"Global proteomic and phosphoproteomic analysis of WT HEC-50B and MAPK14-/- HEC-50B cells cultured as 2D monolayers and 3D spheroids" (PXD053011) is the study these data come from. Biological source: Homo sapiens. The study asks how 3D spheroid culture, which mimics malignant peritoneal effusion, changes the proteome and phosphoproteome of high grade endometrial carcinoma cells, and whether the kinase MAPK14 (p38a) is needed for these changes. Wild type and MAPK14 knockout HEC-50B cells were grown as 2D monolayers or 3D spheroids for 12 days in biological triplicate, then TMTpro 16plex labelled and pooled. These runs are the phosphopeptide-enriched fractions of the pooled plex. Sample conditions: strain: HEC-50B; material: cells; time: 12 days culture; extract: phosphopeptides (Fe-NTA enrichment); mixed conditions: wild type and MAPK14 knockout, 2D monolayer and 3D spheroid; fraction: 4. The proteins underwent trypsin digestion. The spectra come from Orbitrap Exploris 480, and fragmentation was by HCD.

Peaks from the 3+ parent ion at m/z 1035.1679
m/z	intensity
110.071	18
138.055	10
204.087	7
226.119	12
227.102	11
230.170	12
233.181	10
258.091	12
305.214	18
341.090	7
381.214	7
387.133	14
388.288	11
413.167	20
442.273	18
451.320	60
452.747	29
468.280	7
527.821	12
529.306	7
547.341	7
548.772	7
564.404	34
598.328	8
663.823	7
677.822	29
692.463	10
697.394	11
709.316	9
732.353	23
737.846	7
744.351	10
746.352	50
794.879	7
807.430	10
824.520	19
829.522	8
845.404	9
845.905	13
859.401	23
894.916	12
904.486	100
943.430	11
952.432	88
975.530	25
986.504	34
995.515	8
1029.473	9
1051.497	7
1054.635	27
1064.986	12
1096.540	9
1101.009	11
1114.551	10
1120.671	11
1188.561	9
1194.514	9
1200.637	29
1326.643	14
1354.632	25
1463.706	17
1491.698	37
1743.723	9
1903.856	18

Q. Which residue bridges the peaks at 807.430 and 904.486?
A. Peak-to-peak difference 97.056; matches proline (P), residue mass 97.053.

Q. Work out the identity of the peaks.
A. [(904.49, "y4"), (952.43, "b13²⁺"), (451.32, "y1"), (746.35, "b9²⁺"), (1491.70, "b9"), (564.40, "y2"), (677.82, "b8²⁺"), (1200.64, "y8"), (452.75, "y4²⁺"), (975.53, "y5"), (1354.63, "b8"), (859.40, "b11²⁺"), (413.17, "int(PEAD)"), (110.07, "Imm-H"), (1903.86, "b13"), (305.21, "whole tag"), (1463.71, "a9"), (1326.64, "a8"), (894.92, "b12²⁺"), (1064.99, "b16²⁺"), (226.12, "int(PGA)"), (943.43, "b13-H2O²⁺"), (227.10, "int(PE)"), (807.43, "y3"), (1029.47, "b15²⁺"), (794.88, "b10²⁺"), (468.28, "b1"), (341.09, "int(PY(+79.97))"), (737.85, "b9-NH3²⁺")]

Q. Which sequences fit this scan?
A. (+304.21)-YC(+57.02)RPESQEHPEADPGAAPY(+79.97)LK(+304.21) - confident

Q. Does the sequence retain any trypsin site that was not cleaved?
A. The peptide contains none.

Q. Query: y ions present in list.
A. y1, y2, y3, y4, y5 and y8.

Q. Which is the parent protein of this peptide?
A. Isoform Del-701 of Signal transducer and activator of transcription 3 (STAT3, P40763-2), residues 686 to 706.

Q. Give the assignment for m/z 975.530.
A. m/z 975.530 corresponds to y5, i.e. the last 5 residues (APYLK), charge 1+.